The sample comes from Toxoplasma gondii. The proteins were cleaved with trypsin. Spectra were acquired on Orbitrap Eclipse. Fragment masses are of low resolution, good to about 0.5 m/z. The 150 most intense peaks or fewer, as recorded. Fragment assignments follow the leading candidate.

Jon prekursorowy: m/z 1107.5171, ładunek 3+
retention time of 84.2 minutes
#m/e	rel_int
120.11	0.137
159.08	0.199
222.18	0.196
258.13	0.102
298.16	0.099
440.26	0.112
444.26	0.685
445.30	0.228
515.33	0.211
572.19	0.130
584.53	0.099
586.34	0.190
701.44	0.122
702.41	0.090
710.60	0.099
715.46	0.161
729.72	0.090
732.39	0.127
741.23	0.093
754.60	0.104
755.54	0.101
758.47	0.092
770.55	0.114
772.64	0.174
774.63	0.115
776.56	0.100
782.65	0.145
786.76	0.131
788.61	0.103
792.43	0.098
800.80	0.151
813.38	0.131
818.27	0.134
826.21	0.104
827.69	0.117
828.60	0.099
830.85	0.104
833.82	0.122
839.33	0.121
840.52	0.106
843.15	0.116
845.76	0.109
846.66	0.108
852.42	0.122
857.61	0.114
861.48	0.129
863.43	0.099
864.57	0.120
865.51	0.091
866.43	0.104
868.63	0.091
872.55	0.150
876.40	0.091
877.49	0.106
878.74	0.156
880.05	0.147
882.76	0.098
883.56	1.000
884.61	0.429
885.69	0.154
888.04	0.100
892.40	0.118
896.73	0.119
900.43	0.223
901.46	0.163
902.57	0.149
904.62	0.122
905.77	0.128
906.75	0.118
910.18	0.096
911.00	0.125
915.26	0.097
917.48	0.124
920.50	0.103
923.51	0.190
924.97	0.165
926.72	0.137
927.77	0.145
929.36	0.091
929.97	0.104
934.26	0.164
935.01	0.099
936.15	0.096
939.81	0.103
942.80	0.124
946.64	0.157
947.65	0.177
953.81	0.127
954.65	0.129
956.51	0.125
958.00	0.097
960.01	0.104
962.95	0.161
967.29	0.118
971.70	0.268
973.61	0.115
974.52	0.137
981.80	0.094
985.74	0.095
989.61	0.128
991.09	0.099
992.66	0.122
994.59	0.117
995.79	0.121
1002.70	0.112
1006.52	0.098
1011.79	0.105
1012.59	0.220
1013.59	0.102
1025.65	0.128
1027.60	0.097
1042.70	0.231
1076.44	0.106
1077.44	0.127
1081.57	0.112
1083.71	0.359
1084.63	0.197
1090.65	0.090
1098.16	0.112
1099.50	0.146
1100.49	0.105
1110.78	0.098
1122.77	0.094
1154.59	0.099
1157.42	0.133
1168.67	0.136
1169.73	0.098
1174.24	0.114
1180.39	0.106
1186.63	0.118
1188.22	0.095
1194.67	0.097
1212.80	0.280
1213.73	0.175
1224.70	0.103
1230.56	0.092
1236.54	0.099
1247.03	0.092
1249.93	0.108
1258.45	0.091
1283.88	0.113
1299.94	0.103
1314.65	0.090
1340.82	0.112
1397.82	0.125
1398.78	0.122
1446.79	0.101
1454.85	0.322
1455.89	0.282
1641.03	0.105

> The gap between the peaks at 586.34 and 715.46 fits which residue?
The step is 129.12; glutamate (E) has residue mass 129.04 and matches it.

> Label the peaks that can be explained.
883.56 y(9); 444.26 y(4); 884.61 y(9) M+1; 1083.71 y(11); 1454.85 y(16); 1455.89 y(16) M+1; 1212.80 y(12); 971.70 b(9); 1042.70 b(10); 445.30 y(4) M+1; 900.43 b(8); 1012.59 y(10); 515.33 y(5); 159.08 imm. W; 1084.63 y(11) M+1; 586.34 y(6); 1213.73 y(12) M+1; 934.26 b(17)++; 901.46 b(8) M+1; 715.46 y(7); 1099.50 b(11); 120.11 imm. F; 1168.67 b(12)-H2O; 1397.82 y(15); 701.44 b(6); 1398.78 y(15) M+1; 1186.63 b(12); 1283.88 y(13); 1340.82 y(14); 1081.57 b(11)-H2O; 1100.49 b(11) M+1; 1641.03 y(17); 1011.79 y(20)++; 1013.59 y(10) M+1; 1446.79 b(14); 991.09 b(19)++; 1169.73 b(12)-H2O M+1

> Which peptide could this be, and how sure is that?
KNEEAEAQAAGSIFSFWGGGAEAEPAEAAPAEK, probability 99%